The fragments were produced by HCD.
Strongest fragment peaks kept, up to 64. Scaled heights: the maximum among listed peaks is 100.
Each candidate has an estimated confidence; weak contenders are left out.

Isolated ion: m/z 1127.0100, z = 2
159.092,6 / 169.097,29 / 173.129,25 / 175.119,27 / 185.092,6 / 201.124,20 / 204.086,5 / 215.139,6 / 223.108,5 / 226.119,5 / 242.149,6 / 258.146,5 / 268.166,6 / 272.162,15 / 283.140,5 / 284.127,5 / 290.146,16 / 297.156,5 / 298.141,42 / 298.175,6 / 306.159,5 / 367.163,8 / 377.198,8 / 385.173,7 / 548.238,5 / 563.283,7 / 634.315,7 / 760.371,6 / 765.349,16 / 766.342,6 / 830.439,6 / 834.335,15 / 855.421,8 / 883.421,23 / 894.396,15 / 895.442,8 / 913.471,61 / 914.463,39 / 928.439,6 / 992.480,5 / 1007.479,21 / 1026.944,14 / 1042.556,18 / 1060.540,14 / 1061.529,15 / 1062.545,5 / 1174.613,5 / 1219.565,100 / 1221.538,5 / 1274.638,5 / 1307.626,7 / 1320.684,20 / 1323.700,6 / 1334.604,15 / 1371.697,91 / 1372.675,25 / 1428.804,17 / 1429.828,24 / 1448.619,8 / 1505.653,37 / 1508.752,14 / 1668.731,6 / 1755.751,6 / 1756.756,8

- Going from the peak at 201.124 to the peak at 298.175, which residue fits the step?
  The spacing of 97.051 matches proline (P), whose residue mass is 97.053.

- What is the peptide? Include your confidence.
  1. SLPAESYGNDPDIEMAWAMR, probability 0.99

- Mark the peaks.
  [(1219.565, "y10"), (298.141, "internal PAE"), (1505.653, "y13"), (175.119, "y1"), (173.129, "a2"), (1007.479, "y8"), (201.124, "b2"), (765.349, "y6"), (1334.604, "y11"), (894.396, "y7"), (1026.944, "y18^2"), (377.198, "y3"), (1448.619, "y12"), (1756.756, "y15 isotope"), (385.173, "internal PAES"), (634.315, "y5"), (563.283, "y4"), (1668.731, "y14"), (1755.751, "y15"), (298.175, "b3"), (159.092, "imm. W"), (306.159, "y2"), (548.238, "internal PAESY")]

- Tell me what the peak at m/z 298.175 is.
  mz=298.175; ion=b3; description=the first 3 residues (SLP), charge 1+

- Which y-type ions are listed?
  y1, y2, y3, y4, y5, y6, y7, y8, y10, y11, y12, y13, y14, y15 and y18.

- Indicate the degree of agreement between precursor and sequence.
  Referenced to the computed m/z of 1127.0012, the error is +7.8 ppm.

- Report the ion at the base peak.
  m/z 1219.565 is y10: the last 10 residues (PDIEMAWAMR), charge 1+.